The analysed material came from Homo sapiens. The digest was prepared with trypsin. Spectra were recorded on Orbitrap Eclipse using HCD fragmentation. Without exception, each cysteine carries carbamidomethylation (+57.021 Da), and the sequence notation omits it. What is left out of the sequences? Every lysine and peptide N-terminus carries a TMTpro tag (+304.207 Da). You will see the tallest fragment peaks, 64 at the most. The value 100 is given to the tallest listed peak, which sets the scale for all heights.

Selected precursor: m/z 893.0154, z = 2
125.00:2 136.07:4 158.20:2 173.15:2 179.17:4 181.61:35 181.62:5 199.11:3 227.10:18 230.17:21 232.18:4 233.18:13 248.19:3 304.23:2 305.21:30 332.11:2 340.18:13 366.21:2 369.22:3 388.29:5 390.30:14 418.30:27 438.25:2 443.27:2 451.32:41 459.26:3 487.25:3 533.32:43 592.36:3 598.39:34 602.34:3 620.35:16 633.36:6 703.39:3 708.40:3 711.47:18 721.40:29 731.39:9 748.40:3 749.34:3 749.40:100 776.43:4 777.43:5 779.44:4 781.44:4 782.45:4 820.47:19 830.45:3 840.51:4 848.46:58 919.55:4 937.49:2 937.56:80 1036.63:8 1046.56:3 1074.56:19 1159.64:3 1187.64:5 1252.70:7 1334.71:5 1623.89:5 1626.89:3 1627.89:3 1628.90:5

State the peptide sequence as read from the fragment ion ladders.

Precursor m/z 893.0154 at 2+ works out to 1784.016 Da neutral mass.

With water plus a proton (19.018) as the starting point, the y ladder from the C-terminus reads:
y1 451.32: +432.30 = K(+304.21)
y2 598.39: +147.07 = F
y3 711.47: +113.08 = L/I
y4 840.51: +129.04 = E
y5 937.56: +97.05 = P
y6 1036.63: +99.07 = V
y8 1252.70: +216.07 = a mass that would fit D + T, or E + S
Spacing between the final y ion and MH+: 532.32 = a mass that would fit D + L/I, or E + V, after taking off the terminal +304.21

b-ion series, N-terminus onward, starting at 1.007 (a proton):
b1 418.30: +417.29 = L/I with the terminal +304.21
b2 533.32: +115.02 = D
b3 620.35: +87.03 = S
b4 749.40: +129.05 = E
b5 848.46: +99.06 = V
b7 1074.56: +226.10 = a mass that would fit E + P
b8 1187.64: +113.08 = L/I
b9 1334.71: +147.07 = F
Delta mass, final b ion to full peptide (MH+ minus water): 432.30 = K(+304.21)

It matches LDSEVPEIFK, which is 1784.022 Da by calculation. The ladders do not distinguish L from I.

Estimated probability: 0.99
Annotated peaks:
451.32,y1
598.39,y2
711.47,y3
840.51,y4
937.56,y5
1036.63,y6
1252.70,y8
418.30,b1
533.32,b2
620.35,b3
749.40,b4
848.46,b5
1074.56,b7
1187.64,b8
1334.71,b9
919.55,y5-H2O
602.34,b3-H2O
731.39,b4-H2O
830.45,b5-H2O
390.30,a1
592.36,a3
721.40,a4
820.47,a5
1046.56,a7
1159.64,a8
199.11,int. PE-CO
227.10,int. PE
332.11,int. DSE
340.18,int. PEI
487.25,int. PEIF
305.21,cleaved tag